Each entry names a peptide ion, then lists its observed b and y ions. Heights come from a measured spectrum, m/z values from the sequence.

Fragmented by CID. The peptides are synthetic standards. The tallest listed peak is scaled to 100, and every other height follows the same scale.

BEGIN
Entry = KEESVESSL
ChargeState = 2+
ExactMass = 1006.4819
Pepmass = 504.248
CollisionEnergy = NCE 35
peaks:
219.13 [23] <y2>
258.14 [2] <b2>
306.17 [35] <y3>
351.67 [5] <b6++>
387.19 [13] <b3>
395.18 [2] <b7++>
435.21 [65] <y4>
438.70 [15] <b8++>
474.22 [7] <b4>
534.28 [6] <y5>
573.29 [100] <b5>
621.31 [12] <y6>
702.33 [80] <b6>
750.35 [4] <y7>
789.36 [38] <b7>
876.39 [61] <b8>
END

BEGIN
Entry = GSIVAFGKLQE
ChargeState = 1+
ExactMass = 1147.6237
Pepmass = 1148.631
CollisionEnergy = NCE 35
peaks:
389.20 [2] <y3>
428.25 [3] <b5>
517.30 [11] <y4>
574.32 [27] <y5>
575.32 [9] <b6>
632.34 [6] <b7>
721.39 [24] <y6>
760.44 [15] <b8>
792.43 [22] <y7>
873.52 [100] <b9>
891.49 [10] <y8>
1001.58 [76] <b10>
1004.58 [3] <y9>
END

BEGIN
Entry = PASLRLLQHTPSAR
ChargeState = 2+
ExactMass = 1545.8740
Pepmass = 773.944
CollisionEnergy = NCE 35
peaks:
246.16 [5] <y2>
256.13 [14] <b3>
333.19 [5] <y3>
369.21 [10] <b4>
430.24 [95] <y4>
508.80 [38] <b9++>
525.31 [43] <b5>
531.29 [48] <y5>
559.33 [19] <b10++>
589.84 [33] <y10++>
607.85 [10] <b11++>
638.40 [29] <b6>
646.38 [19] <y11++>
651.37 [33] <b12++>
668.35 [81] <y6>
686.89 [43] <b13++>
689.90 [24] <y12++>
725.42 [19] <y13++>
751.48 [48] <b7>
796.41 [48] <y7>
879.54 [67] <b8>
909.49 [57] <y8>
1016.60 [62] <b9>
1022.57 [100] <y9>
1117.65 [76] <b10>
1301.73 [10] <b12>
1372.77 [62] <b13>
END

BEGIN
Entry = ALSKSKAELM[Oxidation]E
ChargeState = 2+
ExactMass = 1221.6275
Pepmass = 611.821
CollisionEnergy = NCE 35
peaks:
185.13 [11] <b2>
244.15 [6] <b5++>
272.16 [6] <b3>
295.10 [38] <y2>
343.71 [8] <b7++>
368.68 [2] <y6++>
400.26 [9] <b4>
408.18 [38] <y3>
464.78 [11] <b9++>
476.24 [19] <y8++>
487.29 [38] <b5>
519.76 [100] <y9++>
537.22 [25] <y4>
538.29 [92] <b10++>
576.30 [30] <y10++>
686.42 [15] <b7>
736.35 [15] <y6>
815.46 [36] <b8>
823.39 [81] <y7>
928.55 [58] <b9>
951.48 [9] <y8>
1038.51 [26] <y9>
1075.58 [6] <b10>
END

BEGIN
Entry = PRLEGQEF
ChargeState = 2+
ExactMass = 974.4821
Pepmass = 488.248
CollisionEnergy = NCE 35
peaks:
166.09 [20] <y1>
254.16 [8] <b2>
277.16 [34] <b5++>
295.13 [7] <y2>
341.19 [12] <b6++>
367.25 [5] <b3>
405.71 [100] <b7++>
423.19 [2] <y3>
480.21 [10] <y4>
496.29 [21] <b4>
553.31 [6] <b5>
609.25 [1] <y5>
681.37 [54] <b6>
722.34 [4] <y6>
810.41 [46] <b7>
END

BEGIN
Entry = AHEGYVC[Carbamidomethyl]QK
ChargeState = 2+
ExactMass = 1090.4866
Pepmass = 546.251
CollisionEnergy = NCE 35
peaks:
209.10 [43] <b2>
275.17 [2] <y2>
338.15 [28] <b3>
395.17 [5] <b4>
435.20 [10] <y3>
473.20 [1] <b8++>
510.73 [33] <y8++>
534.27 [12] <y4>
558.23 [5] <b5>
657.30 [12] <b6>
697.33 [5] <y5>
754.36 [53] <y6>
817.33 [7] <b7>
883.40 [100] <y7>
945.39 [5] <b8>
END

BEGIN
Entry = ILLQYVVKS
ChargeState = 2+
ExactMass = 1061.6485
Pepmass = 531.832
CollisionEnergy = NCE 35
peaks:
227.18 [25] <b2>
234.14 [19] <y2>
298.18 [8] <y5++>
333.21 [10] <y3>
340.26 [5] <b3>
362.21 [1] <y6++>
418.75 [27] <y7++>
432.28 [8] <y4>
468.32 [20] <b4>
475.29 [56] <y8++>
479.31 [47] <b8++>
595.34 [12] <y5>
631.38 [9] <b5>
723.40 [17] <y6>
730.45 [23] <b6>
829.52 [100] <b7>
836.49 [69] <y7>
949.57 [4] <y8>
957.61 [5] <b8>
END

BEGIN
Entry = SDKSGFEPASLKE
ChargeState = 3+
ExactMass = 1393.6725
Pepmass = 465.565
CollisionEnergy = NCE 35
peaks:
148.06 [4] <y1>
203.07 [3] <b2>
276.16 [4] <y2>
311.65 [4] <b6++>
322.68 [100] <y6++>
331.16 [2] <b3>
376.17 [55] <b7++>
387.21 [4] <y7++>
389.24 [4] <y3>
418.19 [7] <b4>
424.69 [8] <b8++>
476.27 [15] <y4>
503.73 [3] <b10++>
532.77 [1] <y10++>
547.31 [8] <y5>
560.27 [3] <b11++>
596.81 [9] <y11++>
622.28 [8] <b6>
624.32 [36] <b12++>
644.36 [51] <y6>
654.33 [2] <y12++>
751.33 [42] <b7>
END

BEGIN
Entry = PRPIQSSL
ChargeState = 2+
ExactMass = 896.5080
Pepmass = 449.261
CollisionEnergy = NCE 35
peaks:
132.10 [5] <y1>
219.13 [31] <y2>
254.16 [79] <b2>
296.68 [21] <b5++>
306.17 [23] <y3>
340.20 [22] <b6++>
351.21 [1] <b3>
383.71 [100] <b7++>
434.22 [15] <y4>
464.30 [31] <b4>
592.36 [95] <b5>
644.36 [67] <y6>
679.39 [42] <b6>
766.42 [24] <b7>
800.46 [1] <y7>
END

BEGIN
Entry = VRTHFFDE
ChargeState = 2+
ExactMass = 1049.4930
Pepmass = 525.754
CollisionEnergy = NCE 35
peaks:
256.18 [3] <b2>
263.09 [22] <y2>
321.18 [17] <b5++>
357.22 [2] <b3>
394.71 [21] <b6++>
410.16 [16] <y3>
452.23 [100] <b7++>
476.22 [4] <y7++>
494.28 [37] <b4>
557.22 [7] <y4>
641.35 [42] <b5>
694.28 [2] <y5>
788.42 [24] <b6>
795.33 [6] <y6>
903.45 [5] <b7>
END

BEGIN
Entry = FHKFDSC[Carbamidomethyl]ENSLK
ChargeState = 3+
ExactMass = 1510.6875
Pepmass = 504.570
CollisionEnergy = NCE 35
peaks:
147.11 [2] <y1>
260.20 [2] <y2>
285.13 [36] <b2>
338.17 [20] <b5++>
347.23 [5] <y3>
375.68 [4] <y6++>
381.68 [5] <b6++>
413.23 [3] <b3>
419.19 [9] <y7++>
461.27 [19] <y4>
476.71 [2] <y8++>
526.22 [6] <b8++>
550.24 [2] <y9++>
560.30 [3] <b4>
583.24 [4] <b9++>
590.31 [22] <y5>
614.29 [100] <y10++>
626.76 [13] <b10++>
675.32 [24] <b5>
683.30 [65] <b11++>
750.35 [11] <y6>
762.36 [2] <b6>
837.38 [16] <y7>
952.40 [3] <y8>
1099.47 [5] <y9>
END